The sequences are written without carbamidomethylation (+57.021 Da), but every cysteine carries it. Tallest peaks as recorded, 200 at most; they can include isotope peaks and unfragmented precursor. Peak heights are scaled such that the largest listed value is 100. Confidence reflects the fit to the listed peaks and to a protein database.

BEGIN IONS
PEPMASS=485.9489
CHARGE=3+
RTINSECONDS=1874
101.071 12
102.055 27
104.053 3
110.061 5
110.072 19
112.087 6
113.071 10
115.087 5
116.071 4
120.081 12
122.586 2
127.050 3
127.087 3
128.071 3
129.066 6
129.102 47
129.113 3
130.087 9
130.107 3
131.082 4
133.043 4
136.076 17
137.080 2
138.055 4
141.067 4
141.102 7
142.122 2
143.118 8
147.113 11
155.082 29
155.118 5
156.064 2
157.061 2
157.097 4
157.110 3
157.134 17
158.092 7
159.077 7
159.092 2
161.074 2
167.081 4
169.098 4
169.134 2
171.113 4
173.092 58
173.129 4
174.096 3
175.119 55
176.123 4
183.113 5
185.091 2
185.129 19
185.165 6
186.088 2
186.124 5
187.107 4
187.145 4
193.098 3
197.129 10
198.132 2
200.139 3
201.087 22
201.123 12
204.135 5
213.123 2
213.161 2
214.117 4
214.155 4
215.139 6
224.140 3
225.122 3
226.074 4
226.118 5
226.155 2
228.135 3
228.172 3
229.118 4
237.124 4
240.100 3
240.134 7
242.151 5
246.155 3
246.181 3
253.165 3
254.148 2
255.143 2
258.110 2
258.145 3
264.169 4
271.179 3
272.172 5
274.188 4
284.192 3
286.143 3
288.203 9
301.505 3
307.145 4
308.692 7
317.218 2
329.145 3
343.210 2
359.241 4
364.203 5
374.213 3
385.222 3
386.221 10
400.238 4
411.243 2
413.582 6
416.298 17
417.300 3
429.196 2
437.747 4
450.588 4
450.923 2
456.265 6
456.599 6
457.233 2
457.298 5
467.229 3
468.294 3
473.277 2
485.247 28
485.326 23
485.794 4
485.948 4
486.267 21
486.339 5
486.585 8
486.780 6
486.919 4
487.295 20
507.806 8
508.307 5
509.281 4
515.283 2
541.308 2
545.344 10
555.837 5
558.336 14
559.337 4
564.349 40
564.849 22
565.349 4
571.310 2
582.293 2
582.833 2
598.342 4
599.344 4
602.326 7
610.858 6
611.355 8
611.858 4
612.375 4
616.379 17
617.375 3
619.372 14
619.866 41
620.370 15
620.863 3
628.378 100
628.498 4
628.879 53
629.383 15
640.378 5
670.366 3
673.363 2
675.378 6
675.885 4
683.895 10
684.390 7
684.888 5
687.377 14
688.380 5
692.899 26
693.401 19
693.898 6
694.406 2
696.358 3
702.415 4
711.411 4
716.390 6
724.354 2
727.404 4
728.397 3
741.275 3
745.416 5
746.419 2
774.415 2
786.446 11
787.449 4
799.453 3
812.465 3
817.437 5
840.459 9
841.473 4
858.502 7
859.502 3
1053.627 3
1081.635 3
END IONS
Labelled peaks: 175.119: y1+ +R, 288.203: y2+ +L, 416.298: y3+ +K, 545.344: y4+ +E, 616.379: y5+ +A, 308.692: y5++, 745.416: y6+ +E, 858.502: y7+ +L, 507.806: y8++ +R, 564.349: y9++ +L, 628.378: y10++ +Q, 692.899: y11++ +E, 201.087: b2+ +AE, 329.145: b3+ +Q, 711.411: b6+ +LRL, 840.459: b7+ +E, 157.110: y1-H2O+, 158.092: y1-NH3+, 271.179: y2-NH3+, 200.139: y3-NH3++, 264.169: y4-H2O++, 727.404: y6-H2O+, 728.397: y6-NH3+, 841.473: y7-NH3+, 555.837: y9-NH3++, 619.372: y10-H2O++, 619.866: y10-NH3++, 683.895: y11-H2O++, 173.092: a2+, 812.465: a7+, 485.948: precursor+++, 214.155: int. QL-CO, 240.100: int. EQ-H2O, 240.134: int. EK-H2O, 242.151: int. QL, 258.110: int. EQ, 258.145: int. EK, 101.071: immonium Q, 102.055: immonium E, 112.087: immonium R-NH3, 129.113: immonium R, 174.096: a2+ 13C, 176.123: y1+ 13C, 417.300: y3+ 13C, 508.307: y8++ 13C, 564.849: y9++ 13C, 565.349: y9++ 13C2, 620.370: y10-NH3++ 13C, 628.879: y10++ 13C, 629.383: y10++ 13C2, 693.401: y11++ 13C, 693.898: y11++ 13C2, 746.419: y6+ 13C, 859.502: y7+ 13C
Likeliest peptide: AEQLRLEAEKLR
Match confidence: 99%
PTMs: none
Chemical formula: C62H110N20O20
Calculated monoisotopic mass: 1454.8205 Da
Error: +3.0 ppm
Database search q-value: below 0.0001
Taxon: Streptomyces peucetius
Neutral mass: 1454.825 Da

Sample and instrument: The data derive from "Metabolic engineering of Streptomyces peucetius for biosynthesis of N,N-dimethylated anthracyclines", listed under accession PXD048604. The sample was taken from Streptomyces peucetius subsp. caesius. Proteins were proteolysed with trypsin. For these measurements the instrument was Q Exactive HF and fragmentation was done by HCD.